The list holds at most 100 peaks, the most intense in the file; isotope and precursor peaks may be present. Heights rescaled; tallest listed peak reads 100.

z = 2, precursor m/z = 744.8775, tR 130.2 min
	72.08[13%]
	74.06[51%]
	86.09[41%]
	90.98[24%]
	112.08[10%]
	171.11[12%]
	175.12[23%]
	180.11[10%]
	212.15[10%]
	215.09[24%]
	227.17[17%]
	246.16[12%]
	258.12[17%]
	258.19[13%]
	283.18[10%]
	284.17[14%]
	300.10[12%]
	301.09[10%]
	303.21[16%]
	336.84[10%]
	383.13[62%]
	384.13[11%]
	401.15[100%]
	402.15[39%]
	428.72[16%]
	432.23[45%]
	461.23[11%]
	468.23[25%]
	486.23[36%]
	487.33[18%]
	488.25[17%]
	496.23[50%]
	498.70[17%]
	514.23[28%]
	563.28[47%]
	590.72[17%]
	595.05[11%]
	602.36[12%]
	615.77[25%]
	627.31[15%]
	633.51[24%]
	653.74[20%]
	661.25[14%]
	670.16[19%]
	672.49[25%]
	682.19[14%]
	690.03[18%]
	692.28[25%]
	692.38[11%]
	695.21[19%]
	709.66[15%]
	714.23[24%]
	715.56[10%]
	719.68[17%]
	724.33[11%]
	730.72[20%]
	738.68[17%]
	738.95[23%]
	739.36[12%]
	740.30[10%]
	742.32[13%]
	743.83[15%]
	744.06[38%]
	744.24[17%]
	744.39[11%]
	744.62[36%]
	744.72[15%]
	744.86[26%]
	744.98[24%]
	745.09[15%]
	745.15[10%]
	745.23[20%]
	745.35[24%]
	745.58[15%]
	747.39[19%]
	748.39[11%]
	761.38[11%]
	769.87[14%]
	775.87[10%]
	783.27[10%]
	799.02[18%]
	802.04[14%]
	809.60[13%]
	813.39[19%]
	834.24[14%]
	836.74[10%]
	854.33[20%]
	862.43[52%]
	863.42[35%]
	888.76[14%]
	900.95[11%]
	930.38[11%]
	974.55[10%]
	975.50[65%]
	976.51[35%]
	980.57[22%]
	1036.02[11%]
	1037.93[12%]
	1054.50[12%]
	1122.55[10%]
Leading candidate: (-17.03)-QGMTILDALMWAR
Confidence: 99%
Molecular formula: C66H105N17O18S2 | Theoretical neutral mass: 1487.7265 Da | Precursor error: +9.4 ppm | Share of listed intensity explained: 39% | Order not fixed by the main ion series: Q1-M3
Annotation: immonium T 74.06, immonium L/I 86.09, y1 175.12, y2 246.16, b3 300.10, b4-H2O 383.13, b4-NH3 384.13, b4 401.15, b4 iso1 402.15, y3 432.23, a5 486.23, y8²⁺ 488.25, b5-H2O 496.23, b5 514.23, y4 563.28, b6 627.31, b7-H2O 724.33, y6 747.39, y6 iso1 748.39, b8 813.39, y7 862.43, y8 975.50, y8 iso1 976.51

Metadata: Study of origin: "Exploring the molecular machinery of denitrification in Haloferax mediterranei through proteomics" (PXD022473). Taxon: Haloferax mediterranei ATCC 33500. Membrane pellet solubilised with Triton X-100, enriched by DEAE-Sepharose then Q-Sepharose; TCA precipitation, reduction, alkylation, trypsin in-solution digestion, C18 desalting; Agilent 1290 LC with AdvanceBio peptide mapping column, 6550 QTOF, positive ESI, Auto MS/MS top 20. Sample conditions: strain: R-4 (ATCC 33500); material: membrane fraction (detergent micelles); genotype: wild type; treatment: anaerobic with 50 mM nitrate (denitrifying); time: 6 days anaerobic incubation; medium: 20% salt water with 0.5% yeast extract; extract: Triton X-100 solubilised membrane proteins; method: reversed-phase peptide LC, positive ESI QTOF, Auto MS/MS. Peptides were produced with trypsin as the protease. Fragmentation: CID.